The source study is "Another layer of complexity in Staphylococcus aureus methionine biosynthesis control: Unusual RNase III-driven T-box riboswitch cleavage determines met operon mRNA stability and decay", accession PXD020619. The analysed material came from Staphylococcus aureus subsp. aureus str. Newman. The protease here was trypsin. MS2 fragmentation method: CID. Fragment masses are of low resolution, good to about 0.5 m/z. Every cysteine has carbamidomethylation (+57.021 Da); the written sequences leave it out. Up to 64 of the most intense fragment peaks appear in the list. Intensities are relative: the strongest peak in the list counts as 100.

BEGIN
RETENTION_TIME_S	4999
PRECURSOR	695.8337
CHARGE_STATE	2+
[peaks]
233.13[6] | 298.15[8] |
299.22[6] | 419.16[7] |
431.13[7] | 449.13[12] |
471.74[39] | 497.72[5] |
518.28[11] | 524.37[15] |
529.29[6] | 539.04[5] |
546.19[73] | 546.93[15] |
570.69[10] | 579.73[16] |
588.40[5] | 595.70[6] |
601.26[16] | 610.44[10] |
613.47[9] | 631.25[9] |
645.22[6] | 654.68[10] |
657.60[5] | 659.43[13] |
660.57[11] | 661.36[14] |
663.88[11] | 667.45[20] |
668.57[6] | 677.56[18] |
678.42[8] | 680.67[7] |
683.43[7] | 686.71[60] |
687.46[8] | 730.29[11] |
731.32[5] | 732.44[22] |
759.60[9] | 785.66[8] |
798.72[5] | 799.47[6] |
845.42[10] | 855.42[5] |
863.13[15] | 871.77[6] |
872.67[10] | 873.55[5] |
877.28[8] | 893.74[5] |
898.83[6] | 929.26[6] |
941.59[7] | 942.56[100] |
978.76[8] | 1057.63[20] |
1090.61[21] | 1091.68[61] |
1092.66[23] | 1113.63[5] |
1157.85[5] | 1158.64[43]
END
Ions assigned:
  661.36 y5
  732.44 y6
  942.56 y8
  471.74 y8++
  1057.63 y9
  1158.64 y10
  233.13 b2
  449.13 b4
  659.43 b6
  730.29 b7
  431.13 b4-H2O
  518.28 a5
  546.19 b5 or y4
  845.42 b8 or y7
  686.71 prec-H2O++
  731.32 b7 isotope
Peptide call: TMTDPIADM[Oxidation]LTR[Label:13C(6)15N(4)] (confident, 99%)
Modified residues: oxidation on M9 and a heavy SILAC label on R12
Molecular formula: C50[13C]6H97N11[15N]4O21S2
Monoisotopic mass: 1389.6508 Da
Share of listed intensity explained: 48%
Backbone bonds with an ion: 5 of 11
Organism: Staphylococcus aureus
Order taken from the database: T1-M2, P5-I6, D8-R12